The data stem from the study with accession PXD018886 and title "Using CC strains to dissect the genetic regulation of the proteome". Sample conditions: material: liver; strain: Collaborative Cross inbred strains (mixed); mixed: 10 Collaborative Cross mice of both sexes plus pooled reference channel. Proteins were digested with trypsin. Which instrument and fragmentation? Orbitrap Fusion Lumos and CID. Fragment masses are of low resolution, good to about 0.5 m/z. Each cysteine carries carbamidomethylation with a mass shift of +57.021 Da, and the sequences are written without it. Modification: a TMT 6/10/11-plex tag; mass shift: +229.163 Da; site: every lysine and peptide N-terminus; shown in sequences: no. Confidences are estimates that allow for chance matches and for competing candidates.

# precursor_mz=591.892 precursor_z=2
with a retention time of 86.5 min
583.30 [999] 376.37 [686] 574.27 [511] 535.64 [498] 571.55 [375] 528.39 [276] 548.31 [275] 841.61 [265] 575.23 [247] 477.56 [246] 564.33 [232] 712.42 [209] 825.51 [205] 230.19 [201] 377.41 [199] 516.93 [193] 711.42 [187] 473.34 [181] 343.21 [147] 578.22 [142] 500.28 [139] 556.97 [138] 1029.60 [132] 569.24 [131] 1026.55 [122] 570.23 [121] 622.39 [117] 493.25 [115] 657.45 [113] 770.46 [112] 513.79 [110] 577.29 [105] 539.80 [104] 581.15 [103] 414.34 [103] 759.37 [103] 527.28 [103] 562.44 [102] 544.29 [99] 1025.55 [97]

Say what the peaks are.
| m/z | ion |
|---|---|
| 343.21 | b1 +L |
| 414.34 | b2 +A |
| 527.28 | b3 +I |
| 711.42 | b5 +LA |
| 376.37 | y7-H2O(2+) |
| 622.39 | b4-H2O |
| 583.30 | parent-H2O(2+) |

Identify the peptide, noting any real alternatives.
* LAILALPSR (probable)